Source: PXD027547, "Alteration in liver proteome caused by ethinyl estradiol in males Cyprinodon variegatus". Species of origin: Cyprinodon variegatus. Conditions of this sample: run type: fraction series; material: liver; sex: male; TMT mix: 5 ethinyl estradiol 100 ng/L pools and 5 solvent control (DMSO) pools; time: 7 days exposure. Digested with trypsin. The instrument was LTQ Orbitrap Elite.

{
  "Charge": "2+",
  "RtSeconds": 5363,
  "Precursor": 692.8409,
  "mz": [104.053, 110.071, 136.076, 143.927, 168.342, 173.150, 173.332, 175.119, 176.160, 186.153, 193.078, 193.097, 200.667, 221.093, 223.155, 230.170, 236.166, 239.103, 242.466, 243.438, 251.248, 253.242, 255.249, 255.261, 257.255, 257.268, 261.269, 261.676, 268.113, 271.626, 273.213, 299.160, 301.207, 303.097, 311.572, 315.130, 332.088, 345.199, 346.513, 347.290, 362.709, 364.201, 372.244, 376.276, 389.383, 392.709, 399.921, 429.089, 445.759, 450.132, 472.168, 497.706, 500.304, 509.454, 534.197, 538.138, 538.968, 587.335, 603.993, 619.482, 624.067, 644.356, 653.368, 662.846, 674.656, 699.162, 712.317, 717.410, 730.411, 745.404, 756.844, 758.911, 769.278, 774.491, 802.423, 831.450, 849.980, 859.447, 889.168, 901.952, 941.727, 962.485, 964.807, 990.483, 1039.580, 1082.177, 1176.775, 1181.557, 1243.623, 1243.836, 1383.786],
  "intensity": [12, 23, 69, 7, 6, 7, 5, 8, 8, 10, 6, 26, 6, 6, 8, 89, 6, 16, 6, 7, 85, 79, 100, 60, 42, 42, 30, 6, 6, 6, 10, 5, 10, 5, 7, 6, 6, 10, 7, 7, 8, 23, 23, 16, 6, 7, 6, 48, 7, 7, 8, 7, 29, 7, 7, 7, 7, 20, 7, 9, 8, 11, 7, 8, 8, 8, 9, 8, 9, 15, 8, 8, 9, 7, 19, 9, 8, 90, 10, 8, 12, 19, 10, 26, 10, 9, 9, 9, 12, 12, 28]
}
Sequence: (+229.16)-AAQSGTGGMVGYG 99%
Elemental formula: C55[13C]4H94N15[15N]O20S
Calculated monoisotopic mass: 1383.6656 Da
Precursor error: +1.2 ppm
Matched intensity: 30%
Bond coverage: 10 of 12
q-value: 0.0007
Measured neutral mass: 1383.667 Da
Termini: one end was not made by the enzyme
Residues whose order the peaks leave open: V10-G11, Y12-G13
Assignments:
immonium M	104.053
immonium Y	136.076
y2-H2O	221.093
cleaved tag	230.170
y2	239.103
a1	273.213
b1	301.207
b2	372.244
b3	500.304
b4	587.335
b5	644.356
a6	717.410
b6	745.404
b7	802.423
a8	831.450
b8	859.447
b9	990.483